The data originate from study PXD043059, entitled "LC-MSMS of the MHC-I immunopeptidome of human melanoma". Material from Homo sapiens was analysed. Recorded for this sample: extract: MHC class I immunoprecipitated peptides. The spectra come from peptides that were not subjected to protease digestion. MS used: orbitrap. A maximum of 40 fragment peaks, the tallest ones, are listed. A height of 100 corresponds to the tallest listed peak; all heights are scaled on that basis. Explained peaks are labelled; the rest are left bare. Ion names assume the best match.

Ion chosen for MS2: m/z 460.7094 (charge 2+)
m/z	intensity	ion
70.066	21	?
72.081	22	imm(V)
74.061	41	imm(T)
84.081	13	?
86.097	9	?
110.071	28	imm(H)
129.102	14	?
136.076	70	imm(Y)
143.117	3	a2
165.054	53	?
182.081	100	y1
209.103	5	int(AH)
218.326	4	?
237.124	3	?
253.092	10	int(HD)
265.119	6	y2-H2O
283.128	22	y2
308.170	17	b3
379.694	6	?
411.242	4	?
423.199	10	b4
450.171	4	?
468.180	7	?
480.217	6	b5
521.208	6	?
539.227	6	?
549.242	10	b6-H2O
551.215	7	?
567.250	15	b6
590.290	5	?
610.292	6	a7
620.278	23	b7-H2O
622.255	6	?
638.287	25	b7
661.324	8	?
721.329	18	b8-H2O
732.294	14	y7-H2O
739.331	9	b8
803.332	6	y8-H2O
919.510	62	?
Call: VAHDGSATY
Reliability: almost certain
Other contenders: none
Modified residues: none
Chemical formula: C39H57N11O15
Mass error: +0.7 ppm
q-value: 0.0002
Measured neutral mass: 919.404 Da